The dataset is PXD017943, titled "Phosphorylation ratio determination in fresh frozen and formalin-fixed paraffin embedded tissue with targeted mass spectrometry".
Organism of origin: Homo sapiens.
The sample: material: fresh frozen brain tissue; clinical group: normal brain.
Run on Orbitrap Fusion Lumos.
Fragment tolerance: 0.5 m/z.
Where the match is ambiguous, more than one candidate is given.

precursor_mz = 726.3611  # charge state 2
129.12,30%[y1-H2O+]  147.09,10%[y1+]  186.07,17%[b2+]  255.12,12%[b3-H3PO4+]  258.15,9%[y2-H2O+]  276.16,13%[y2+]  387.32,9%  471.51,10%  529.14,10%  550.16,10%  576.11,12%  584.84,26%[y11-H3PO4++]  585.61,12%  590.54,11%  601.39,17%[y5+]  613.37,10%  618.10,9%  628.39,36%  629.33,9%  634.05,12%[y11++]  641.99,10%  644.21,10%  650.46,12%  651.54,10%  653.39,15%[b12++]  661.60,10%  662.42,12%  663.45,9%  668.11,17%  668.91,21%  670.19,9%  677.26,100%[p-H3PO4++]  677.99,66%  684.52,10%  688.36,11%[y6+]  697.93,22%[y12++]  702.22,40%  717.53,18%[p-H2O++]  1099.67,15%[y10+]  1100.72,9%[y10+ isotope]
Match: GKS[Phospho]PVSKSPVEEK - 98%
Molecular formula: C59H103N16O24P; Calculated mass: 1450.7069 Da; Precursor mass error: +0.5 ppm; Matched intensity: 47%; Bonds covered: 7 of 12; Protein: Neurofilament medium polypeptide (NEFM, P07197); Residues: 665-677; Organism: Homo sapiens